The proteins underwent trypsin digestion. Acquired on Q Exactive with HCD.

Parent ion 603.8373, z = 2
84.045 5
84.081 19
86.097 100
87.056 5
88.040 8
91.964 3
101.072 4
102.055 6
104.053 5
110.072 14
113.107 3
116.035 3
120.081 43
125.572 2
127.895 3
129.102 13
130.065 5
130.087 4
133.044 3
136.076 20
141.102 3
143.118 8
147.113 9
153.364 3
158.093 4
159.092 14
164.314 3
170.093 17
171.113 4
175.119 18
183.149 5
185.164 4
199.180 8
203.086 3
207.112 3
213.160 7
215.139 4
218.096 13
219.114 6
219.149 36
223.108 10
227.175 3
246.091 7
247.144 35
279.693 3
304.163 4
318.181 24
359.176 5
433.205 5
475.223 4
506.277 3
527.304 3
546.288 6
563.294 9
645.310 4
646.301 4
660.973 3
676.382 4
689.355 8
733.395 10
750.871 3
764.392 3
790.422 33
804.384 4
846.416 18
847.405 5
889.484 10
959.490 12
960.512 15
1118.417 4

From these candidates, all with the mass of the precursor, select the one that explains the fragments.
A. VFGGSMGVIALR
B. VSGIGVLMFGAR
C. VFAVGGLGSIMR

Candidate C.

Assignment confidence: 0.99
Assignments:
175.119,y1
506.277,y4
563.294,y5
676.382,y6
733.395,y7
790.422,y8
889.484,y9
960.512,y10
247.144,b2
318.181,b3
158.093,y1-NH3
219.149,a2
143.118,internal-AV-CO
171.113,internal-AV
219.114,internal-FA
86.097,L/I immonium
104.053,M immonium
120.081,F immonium